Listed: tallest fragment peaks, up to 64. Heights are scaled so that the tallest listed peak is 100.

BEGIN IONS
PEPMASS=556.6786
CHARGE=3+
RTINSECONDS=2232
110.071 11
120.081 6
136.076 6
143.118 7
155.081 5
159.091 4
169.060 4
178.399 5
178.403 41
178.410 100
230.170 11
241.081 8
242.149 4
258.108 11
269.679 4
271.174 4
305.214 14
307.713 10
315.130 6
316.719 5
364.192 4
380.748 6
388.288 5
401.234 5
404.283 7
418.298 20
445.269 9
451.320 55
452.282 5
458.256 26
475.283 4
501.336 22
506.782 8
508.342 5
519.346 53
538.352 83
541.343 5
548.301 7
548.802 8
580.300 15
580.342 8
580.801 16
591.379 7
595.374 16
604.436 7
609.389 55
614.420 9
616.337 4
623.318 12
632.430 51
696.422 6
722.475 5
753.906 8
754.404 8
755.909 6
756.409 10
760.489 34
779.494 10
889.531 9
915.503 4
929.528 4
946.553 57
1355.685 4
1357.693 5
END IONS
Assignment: (tmtpro)-LTIQEGLASK(tmtpro)
Match probability: 99%
Mods: a TMTpro tag on the N-terminus and a TMTpro tag on K10 | Calculated monoisotopic mass: 1667.0115 Da | Mass error: +1.5 ppm | Bonds covered: 9 of 9 | Source protein: U3 small nucleolar ribonucleoprotein protein MPP10 (MPHOSPH10, O00566) | Location: 29-38 | Precursor neutral mass: 1667.014 Da | Peptide ends: one end was not made by the enzyme | Order not fixed by the main ion series: none
Assignments:
m/z 242.149: IQ internal
m/z 258.108: QE internal
m/z 269.679: y2++
m/z 305.214: intact tag
m/z 315.130: QEG internal
m/z 418.298: b1
m/z 451.320: y1
m/z 501.336: b2-H2O
m/z 519.346: b2
m/z 538.352: y2
m/z 591.379: y3-H2O
m/z 604.436: a3
m/z 609.389: y3
m/z 614.420: b3-H2O
m/z 632.430: b3
m/z 722.475: y4
m/z 760.489: b4
m/z 779.494: y5
m/z 889.531: b5
m/z 929.528: b6-NH3
m/z 946.553: b6

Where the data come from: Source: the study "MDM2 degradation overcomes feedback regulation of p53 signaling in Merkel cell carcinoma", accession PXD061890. Sample origin: Homo sapiens. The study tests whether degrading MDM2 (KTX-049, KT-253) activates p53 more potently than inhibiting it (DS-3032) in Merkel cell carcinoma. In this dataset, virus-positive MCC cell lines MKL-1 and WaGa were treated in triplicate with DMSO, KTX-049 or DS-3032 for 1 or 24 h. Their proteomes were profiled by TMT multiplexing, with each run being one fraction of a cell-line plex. Proteolysis: trypsin. Which instrument and fragmentation? Orbitrap Fusion Lumos and HCD.